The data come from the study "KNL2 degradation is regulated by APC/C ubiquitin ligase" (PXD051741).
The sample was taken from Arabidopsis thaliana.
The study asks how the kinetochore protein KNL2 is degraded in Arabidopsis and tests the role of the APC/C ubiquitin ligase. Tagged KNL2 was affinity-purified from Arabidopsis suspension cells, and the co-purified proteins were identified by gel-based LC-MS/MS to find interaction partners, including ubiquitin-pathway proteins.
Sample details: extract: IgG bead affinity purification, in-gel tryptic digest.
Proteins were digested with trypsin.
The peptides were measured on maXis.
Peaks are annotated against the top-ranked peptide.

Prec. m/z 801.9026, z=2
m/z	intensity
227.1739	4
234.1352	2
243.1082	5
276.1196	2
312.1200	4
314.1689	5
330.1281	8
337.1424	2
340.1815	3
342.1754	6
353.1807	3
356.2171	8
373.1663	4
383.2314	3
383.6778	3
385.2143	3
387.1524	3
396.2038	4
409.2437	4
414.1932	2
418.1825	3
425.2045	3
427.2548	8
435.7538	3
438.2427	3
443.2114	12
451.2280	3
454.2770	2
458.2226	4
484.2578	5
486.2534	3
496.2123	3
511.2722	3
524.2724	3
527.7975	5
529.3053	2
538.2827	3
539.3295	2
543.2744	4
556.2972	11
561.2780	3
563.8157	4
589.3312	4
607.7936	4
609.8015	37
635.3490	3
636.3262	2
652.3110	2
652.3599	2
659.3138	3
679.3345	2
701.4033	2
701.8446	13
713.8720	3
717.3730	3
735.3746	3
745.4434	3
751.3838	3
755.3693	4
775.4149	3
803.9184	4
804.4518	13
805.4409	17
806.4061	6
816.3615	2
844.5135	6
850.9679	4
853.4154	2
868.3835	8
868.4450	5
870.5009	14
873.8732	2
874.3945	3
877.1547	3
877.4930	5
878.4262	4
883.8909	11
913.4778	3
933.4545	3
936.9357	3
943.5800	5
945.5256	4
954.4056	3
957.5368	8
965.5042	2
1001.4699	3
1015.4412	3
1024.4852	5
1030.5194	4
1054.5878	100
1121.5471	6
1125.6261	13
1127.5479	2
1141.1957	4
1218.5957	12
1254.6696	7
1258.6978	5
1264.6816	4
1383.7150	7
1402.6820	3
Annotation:
1024.4852,y10
1121.5471,y11 +P
561.2780,y11(2+)
1218.5957,y12 +P
609.8015,y12(2+)
1402.6820,y14 +PS
701.8446,y14(2+)
Suggested sequence: SLPSPPAIDFSSAEGK (high)
Mods: none
Precursor mass error: -1.9 ppm
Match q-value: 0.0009
Neutral mass: 1601.791 Da